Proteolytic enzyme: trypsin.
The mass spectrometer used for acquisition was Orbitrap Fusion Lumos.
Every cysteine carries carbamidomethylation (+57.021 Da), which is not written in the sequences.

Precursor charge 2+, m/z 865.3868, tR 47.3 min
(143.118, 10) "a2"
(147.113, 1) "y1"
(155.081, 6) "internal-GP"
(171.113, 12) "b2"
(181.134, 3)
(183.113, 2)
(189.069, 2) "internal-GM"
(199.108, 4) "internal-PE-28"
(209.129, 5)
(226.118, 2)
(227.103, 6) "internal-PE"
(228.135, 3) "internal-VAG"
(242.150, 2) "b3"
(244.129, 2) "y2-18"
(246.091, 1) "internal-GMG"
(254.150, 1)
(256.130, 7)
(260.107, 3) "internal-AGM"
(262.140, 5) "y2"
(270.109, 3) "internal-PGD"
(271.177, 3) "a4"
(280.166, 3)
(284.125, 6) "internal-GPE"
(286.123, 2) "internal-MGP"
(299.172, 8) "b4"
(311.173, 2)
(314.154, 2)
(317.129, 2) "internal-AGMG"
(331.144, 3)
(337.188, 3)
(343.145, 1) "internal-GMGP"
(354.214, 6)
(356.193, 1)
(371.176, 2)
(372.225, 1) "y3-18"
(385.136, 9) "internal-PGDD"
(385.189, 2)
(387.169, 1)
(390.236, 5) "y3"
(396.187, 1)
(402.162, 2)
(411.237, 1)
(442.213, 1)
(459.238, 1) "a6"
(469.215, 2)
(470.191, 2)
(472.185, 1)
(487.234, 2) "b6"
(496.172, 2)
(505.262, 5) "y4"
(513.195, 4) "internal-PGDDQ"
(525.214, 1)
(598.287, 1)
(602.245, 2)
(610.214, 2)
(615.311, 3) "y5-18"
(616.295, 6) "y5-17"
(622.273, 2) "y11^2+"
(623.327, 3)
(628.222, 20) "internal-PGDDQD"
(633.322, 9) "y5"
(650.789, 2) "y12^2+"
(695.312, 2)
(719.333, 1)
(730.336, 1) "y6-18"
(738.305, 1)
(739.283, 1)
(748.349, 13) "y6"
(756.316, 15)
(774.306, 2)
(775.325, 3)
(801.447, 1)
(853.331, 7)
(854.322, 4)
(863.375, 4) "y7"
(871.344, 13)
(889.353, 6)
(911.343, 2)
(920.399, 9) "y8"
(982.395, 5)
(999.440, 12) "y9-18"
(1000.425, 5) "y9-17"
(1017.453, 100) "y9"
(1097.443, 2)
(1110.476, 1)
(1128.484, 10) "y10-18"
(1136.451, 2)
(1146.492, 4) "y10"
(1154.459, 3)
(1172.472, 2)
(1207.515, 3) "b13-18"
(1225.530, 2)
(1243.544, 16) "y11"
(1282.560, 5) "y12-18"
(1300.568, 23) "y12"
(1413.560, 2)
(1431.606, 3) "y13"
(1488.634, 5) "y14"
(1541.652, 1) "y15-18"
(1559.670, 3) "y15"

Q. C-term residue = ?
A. Lysine, K.

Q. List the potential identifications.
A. AVAGMGPEPGDDQDKDK
Confidence in the match: 99%
Runners-up: none

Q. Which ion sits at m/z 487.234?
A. m/z 487.234 corresponds to b6, i.e. the first 6 residues (AVAGMG), charge 1+.

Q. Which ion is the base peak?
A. m/z 1017.453 is labelled y9, which refers to the last 9 residues (PGDDQDKDK), charge 1+.

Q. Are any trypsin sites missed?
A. The count is 1, after K15.